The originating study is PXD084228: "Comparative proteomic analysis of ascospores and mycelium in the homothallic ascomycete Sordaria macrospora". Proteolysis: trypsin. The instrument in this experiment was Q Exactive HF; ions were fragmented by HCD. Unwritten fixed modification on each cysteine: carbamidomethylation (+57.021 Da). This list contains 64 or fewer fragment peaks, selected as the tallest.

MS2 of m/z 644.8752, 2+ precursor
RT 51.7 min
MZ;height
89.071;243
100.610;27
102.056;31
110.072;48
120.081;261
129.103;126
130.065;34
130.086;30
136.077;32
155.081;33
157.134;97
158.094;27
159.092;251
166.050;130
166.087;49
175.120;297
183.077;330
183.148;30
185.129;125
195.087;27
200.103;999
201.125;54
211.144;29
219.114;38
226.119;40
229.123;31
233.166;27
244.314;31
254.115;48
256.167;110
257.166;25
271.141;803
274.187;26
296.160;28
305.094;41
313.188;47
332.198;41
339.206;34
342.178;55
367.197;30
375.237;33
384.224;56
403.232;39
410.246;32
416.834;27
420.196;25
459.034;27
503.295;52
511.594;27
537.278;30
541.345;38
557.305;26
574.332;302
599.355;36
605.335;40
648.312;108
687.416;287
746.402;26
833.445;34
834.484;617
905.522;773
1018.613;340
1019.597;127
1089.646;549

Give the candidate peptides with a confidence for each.
#1 AQALAFLAQTVR - 99%

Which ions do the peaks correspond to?
imm F 120.081, internal AL-CO 157.134, y1-NH3 158.094, y1 175.120, b2-NH3 183.077, internal AL 185.129, b2 200.103, internal TV 201.125, internal AF 219.114, b3-NH3 254.115, internal ALA 256.167, b3 271.141, y2 274.187, internal QAL 313.188, internal LAF 332.198, b4-NH3 367.197, y3 375.237, b4 384.224, internal ALAF 403.232, y4 503.295, y5-NH3 557.305, y5 574.332, y6 687.416, y7 834.484, y8 905.522, y9 1018.613, y10 1089.646

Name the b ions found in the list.
b2, b3 and b4.

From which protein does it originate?
Importin N-terminal domain-containing protein (SMACR_03371, A0A8S8ZXC8), residues 271 to 282.

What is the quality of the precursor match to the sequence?
The theoretical m/z is 644.8722, which gives an error of +4.6 ppm.

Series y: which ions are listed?
y1, y2, y3, y4, y5, y6, y7, y8, y9 and y10.